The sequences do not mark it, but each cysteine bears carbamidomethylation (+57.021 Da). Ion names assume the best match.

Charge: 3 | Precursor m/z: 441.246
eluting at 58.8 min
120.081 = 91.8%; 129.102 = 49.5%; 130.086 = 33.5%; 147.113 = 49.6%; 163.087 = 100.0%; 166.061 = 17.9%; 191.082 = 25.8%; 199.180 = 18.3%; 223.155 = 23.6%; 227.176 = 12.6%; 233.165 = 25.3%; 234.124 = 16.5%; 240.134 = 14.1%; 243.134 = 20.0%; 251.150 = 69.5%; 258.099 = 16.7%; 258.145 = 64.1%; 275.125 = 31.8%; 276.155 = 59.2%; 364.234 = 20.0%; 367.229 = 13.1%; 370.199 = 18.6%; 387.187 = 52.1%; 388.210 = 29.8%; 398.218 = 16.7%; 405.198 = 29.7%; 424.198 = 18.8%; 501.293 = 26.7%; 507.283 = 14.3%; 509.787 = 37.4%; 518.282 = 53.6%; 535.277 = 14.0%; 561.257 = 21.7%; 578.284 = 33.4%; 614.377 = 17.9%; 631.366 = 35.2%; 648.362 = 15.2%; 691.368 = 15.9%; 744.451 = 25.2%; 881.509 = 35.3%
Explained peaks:
  147.113 y1
  276.155 y2
  405.198 y3
  518.282 y4
  631.366 y5
  744.451 y6
  881.509 y7
  509.787 y8^2
  191.082 b1
  578.284 b4
  691.368 b5
  129.102 y1-H2O
  130.086 y1-NH3
  258.145 y2-H2O
  387.187 y3-H2O
  163.087 a1
  199.180 int(LI-CO)
  223.155 int(LH-CO)
  227.176 int(LI)
  243.134 int(IE)
  251.150 int(LH)
  275.125 int(HH)
  364.234 int(HLI)
  388.210 int(LHH)
  501.293 int(LHHL)
  120.081 immonium F
Putative peptide: (carb)-FLHHLIIEEK
Chance of being right: 99%
Mods: carbamylation on the N-terminus; Monoisotopic mass: 1320.7190 Da; Matched intensity: 81%; From protein: Structural maintenance of chromosomes flexible hinge domain-containing protein 1 (SMCHD1, A6NHR9); Stretches of unproven order: none

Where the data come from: Sample from Homo sapiens. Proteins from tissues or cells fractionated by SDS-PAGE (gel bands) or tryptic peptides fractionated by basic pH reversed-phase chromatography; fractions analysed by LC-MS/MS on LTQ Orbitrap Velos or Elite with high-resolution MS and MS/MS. Recorded for this sample: clinical group: histologically normal; time: adult; material: CD4+ T cells; extract: basic reversed-phase peptide fractionation; method: basic reversed-phase fractionation, LTQ Orbitrap Elite; fraction: 01. The peptides result from digestion with trypsin. Fragmentation | HCD.